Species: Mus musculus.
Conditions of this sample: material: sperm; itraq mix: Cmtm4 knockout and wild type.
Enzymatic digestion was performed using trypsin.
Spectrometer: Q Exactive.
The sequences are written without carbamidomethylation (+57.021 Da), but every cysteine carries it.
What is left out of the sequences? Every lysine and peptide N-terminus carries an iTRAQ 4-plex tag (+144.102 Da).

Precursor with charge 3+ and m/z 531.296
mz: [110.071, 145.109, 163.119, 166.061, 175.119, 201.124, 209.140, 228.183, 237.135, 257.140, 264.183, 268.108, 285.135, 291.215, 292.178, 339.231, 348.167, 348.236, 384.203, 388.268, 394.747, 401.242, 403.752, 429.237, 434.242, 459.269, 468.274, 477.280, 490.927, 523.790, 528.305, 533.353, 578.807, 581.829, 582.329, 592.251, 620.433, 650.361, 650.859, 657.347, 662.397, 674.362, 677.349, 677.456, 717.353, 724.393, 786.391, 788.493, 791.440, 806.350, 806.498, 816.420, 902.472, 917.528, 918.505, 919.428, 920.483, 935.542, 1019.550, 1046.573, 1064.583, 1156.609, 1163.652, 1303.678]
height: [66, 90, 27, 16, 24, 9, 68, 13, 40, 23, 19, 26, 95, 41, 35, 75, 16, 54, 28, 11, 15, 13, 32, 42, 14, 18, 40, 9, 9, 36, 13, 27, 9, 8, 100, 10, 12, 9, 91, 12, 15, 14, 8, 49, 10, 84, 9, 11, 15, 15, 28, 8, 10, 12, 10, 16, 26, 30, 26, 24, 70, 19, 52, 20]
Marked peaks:
110.07	imm(H)
145.11	intact tag
209.14	internal HV-28
237.14	internal HV
264.18	a1
291.22	y1
292.18	b1
339.23	y4(2+)
348.24	y2
394.75	y5-18(2+)
401.24	a2
403.75	y5(2+)
429.24	b2
434.24	y9(3+)
459.27	y6-18(2+)
468.27	y6(2+)
523.79	y7-18(2+)
528.31	b3
582.33	y8(2+)
620.43	y3
650.86	y9(2+)
657.35	b4
677.46	y4
786.39	b5
788.49	y5-18
806.50	y5
917.53	y6-18
935.54	y6
1046.57	y7-18
1064.58	y7
1163.65	y8
Candidate: FHVEEEGKGK (0.99)
Monoisotopic mass: 1590.8731 Da; Intensity explained: 65%; Bond coverage: 9 of 9; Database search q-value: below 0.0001; Neutral mass: 1590.866 Da; Residues the ladder does not order: none